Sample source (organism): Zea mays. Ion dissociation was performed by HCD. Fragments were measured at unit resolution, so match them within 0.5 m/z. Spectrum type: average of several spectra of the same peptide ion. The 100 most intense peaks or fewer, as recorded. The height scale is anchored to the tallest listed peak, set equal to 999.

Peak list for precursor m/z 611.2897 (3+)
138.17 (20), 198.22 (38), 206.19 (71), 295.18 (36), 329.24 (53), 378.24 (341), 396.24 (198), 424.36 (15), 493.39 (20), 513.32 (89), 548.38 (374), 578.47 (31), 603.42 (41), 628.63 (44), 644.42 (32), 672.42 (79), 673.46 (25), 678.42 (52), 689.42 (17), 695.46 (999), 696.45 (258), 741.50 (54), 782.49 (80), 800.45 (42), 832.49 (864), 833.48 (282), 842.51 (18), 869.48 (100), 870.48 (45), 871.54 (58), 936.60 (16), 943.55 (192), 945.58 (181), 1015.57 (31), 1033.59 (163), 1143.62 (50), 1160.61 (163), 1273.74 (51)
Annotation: 548.38 y4, 695.46 y5 +F, 832.49 y6 +H, 945.58 y7 +L, 1160.61 y9 +QS, 1273.74 y10 +L, 396.24 b3 +EHE, 672.42 b5 +YL, 800.45 b6 +Q, 678.42 y5-NH3, 1015.57 y8-NH3, 1143.62 y9-NH3, 628.63 y10-H2O²⁺, 378.24 b3-H2O, 782.49 b6-H2O, 869.48 b7-H2O, 644.42 a5, 673.46 b5 iso1, 696.45 y5 iso1, 833.48 y6 iso1
Rank 1: EHEYLQSLHFNC[+57.0215]VR
P(correct): 99%
Modified residues: carbamidomethylation on C12
Calculated mass: 1830.8472 Da
Share of listed intensity explained: 81%
Bond coverage: 8 of 13
Stretches of unproven order: E1-E3, N11-R14